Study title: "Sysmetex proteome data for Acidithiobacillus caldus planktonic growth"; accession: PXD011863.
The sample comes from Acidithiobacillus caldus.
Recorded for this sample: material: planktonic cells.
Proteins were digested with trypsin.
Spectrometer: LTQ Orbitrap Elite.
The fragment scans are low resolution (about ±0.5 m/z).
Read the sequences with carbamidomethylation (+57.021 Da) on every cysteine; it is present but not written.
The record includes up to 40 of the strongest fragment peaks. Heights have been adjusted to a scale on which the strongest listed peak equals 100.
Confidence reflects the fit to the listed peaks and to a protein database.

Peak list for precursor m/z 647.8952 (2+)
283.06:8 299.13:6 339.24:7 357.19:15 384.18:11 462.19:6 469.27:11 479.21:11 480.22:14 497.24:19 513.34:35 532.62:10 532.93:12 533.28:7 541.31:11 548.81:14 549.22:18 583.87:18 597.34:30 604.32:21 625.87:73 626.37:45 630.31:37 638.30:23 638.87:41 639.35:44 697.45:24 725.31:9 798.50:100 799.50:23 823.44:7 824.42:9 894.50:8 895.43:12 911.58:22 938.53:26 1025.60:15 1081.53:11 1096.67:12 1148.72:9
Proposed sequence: TPANITAIRPLK (confident, 99%)
PTMs: none
Error: -0.8 ppm
Intensity explained: 59%
Backbone bonds with an ion: 10 of 11
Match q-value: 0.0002
From protein: Cell shape-determining protein MreB (mreB, A0A1E7YM53)
Location: 67-78
Neutral mass: 1293.776 Da
Order not shown by the fragments: P10-L11
Assigned peaks: 798.50 (y(7)), 626.37 (y(5)), 639.35 (precursor-H2O++), 513.34 (y(4)), 597.34 (y(11)++), 938.53 (b(9)), 697.45 (y(6)), 799.50 (y(7) isotope), 911.58 (y(8)), 497.24 (b(5)), 1025.60 (y(9)), 357.19 (y(3)), 548.81 (y(10)++), 480.22 (b(5)-NH3), 1096.67 (y(10)), 469.27 (a(5)), 479.21 (b(5)-H2O), 384.18 (b(4)), 1148.72 (b(11)), 894.50 (y(8)-NH3), 339.24 (y(3)-H2O)